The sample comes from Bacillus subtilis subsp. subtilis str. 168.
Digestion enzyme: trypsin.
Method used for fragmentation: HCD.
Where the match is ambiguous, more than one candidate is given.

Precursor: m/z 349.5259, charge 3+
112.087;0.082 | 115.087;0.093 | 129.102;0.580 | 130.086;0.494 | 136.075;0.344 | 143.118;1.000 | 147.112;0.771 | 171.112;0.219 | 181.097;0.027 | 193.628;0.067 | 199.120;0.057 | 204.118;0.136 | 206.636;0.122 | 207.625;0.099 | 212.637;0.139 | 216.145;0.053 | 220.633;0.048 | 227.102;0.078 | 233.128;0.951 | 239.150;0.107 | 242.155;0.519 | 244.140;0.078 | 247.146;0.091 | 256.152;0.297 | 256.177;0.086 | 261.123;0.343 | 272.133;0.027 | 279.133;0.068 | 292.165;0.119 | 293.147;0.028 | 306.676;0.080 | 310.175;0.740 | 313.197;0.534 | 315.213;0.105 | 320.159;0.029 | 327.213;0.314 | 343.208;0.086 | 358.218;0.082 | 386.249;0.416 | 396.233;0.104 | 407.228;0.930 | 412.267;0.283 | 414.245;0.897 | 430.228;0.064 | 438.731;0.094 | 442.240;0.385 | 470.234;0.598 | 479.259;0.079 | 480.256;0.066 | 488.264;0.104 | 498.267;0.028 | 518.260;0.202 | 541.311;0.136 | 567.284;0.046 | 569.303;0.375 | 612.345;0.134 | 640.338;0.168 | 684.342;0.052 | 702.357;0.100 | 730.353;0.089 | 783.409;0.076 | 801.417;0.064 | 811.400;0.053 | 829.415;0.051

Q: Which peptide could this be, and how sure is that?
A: AVRSPEPYK
Posterior probability: 99%
Not ruled out: n/a

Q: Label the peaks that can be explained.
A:
m/z 143.12: a(2)
m/z 233.13: internal-PY-CO
m/z 407.23: y(3)
m/z 414.25: b(4)
m/z 147.11: y(1)
m/z 310.18: y(2)
m/z 470.23: internal-RSPE
m/z 129.10: y(1)-H2O
m/z 130.09: y(1)-NH3
m/z 386.25: a(4)
m/z 136.08: Y immonium
m/z 261.12: internal-PY
m/z 327.21: b(3)
m/z 256.15: b(5) 2+
m/z 171.11: b(2)
m/z 518.26: y(4)-H2O
m/z 640.34: b(6)
m/z 204.12: y(3) 2+
m/z 612.35: a(6)
m/z 292.17: y(2)-H2O
m/z 488.26: y(8) 2+
m/z 396.23: b(4)-H2O
m/z 207.63: b(4) 2+
m/z 438.73: y(7) 2+
m/z 247.15: b(5)-H2O 2+
m/z 343.21: internal-VRS
m/z 256.18: internal-VR
m/z 112.09: R-NH3 immonium
m/z 479.26: y(8)-H2O 2+
m/z 227.10: internal-PE
m/z 244.14: internal-RS
m/z 216.15: internal-RS-CO
m/z 293.15: y(2)-NH3

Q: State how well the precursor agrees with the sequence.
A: +0.2 ppm, based on a calculated m/z of 349.5258.